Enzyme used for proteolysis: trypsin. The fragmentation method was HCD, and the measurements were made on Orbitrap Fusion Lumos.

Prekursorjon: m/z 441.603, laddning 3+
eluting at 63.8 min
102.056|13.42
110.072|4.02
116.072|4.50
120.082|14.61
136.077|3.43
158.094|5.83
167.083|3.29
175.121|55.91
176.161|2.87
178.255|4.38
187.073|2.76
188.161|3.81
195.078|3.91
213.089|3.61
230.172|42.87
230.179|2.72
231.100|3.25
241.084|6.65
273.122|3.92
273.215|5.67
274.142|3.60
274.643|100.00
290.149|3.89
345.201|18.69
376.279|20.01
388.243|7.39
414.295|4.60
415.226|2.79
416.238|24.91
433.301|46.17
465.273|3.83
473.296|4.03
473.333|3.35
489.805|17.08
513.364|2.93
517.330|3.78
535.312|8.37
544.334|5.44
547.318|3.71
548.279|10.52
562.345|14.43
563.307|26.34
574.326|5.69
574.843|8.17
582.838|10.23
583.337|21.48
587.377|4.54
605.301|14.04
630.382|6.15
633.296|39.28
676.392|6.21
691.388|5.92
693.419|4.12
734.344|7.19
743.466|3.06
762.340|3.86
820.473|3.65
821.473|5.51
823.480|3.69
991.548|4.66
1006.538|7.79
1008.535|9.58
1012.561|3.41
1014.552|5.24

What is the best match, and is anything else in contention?
[TMT6plex]-DAFIK[TMT6plex]DR (99%)

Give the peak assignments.
120.082 imm. F | 158.094 y1-NH3 | 175.121 y1 | 230.172 cleaved tag | 273.122 y2-NH3 | 290.149 y2 | 345.201 b1 | 388.243 a2 | 416.238 b2 | 489.805 y6++ | 517.330 b5++ | 535.312 a3 | 563.307 b3 | 574.843 b6++ | 630.382 y3-NH3 | 676.392 b4 | 743.466 y4-NH3

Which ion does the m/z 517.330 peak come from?
Peak m/z 517.330 -> b5++: the first 5 residues (DAFIK), charge 2+.

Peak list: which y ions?
y1, y2 and y6.

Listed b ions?
b1, b2, b3, b4, b5 and b6.